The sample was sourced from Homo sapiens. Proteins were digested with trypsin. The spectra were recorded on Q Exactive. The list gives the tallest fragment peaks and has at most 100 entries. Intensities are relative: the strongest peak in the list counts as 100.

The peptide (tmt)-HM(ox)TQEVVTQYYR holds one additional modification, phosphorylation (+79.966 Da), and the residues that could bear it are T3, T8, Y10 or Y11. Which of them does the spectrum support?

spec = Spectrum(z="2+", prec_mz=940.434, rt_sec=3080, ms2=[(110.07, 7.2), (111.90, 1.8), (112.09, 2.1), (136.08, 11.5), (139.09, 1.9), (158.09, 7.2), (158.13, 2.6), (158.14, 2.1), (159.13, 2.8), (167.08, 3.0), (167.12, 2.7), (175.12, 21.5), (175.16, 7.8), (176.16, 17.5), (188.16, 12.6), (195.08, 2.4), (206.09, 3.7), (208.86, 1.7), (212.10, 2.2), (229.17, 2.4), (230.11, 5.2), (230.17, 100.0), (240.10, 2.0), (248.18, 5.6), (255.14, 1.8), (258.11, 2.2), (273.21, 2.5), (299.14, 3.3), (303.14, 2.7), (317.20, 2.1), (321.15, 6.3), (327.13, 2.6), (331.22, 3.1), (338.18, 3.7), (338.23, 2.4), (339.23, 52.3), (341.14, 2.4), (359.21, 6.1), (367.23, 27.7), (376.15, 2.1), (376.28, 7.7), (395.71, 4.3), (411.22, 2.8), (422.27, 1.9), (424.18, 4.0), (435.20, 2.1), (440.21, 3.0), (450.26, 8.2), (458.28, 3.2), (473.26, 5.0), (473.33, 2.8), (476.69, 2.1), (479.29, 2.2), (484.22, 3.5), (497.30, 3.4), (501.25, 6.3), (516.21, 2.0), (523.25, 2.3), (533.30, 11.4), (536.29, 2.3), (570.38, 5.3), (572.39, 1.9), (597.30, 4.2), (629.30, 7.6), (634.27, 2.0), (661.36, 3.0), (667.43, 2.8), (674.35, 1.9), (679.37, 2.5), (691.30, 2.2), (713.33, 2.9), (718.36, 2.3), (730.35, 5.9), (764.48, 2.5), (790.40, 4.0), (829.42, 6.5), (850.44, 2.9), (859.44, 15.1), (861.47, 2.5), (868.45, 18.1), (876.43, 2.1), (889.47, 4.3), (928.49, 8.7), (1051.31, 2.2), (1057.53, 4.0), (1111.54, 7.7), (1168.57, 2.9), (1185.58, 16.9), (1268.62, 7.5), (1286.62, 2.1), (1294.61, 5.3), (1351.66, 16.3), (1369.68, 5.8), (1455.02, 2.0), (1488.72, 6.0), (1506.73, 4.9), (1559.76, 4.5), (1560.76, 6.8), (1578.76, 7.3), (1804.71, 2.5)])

Assigned site T3: (tmt)-HM(ox)T(ph)QEVVTQYYR. Fits T3, not T8: y_6 at 829.42, y_7 at 928.49 and y_9 at 1185.58. T3 fits y_4 at 629.30, y_7 at 928.49 and y_9 at 1185.58; the alternative, Y10, fails to. The signal assigned to y_4 at 629.30, y_7 at 928.49 and y_9 at 1185.58 is compatible with T3 and not with Y11.

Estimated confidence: secure, 99%
Peak annotations: y_1 175.12, y_2 338.18, y_3 501.25, y_4 629.30, y_5 730.35, y_6 829.42, y_7 928.49, y_8 1057.53, y_9 1185.58, b_1 367.23, y_1-17 158.09, y_2-17 321.15, y_3-17 484.22, y_5-17 713.33, y_9-17 1168.57, y_10-98 1268.62, b_2-64 450.26, b_3-98 597.30, a_1 339.23, Imm-H 110.07, Imm-R-17 112.09, Imm-Y 136.08, intact tag 230.17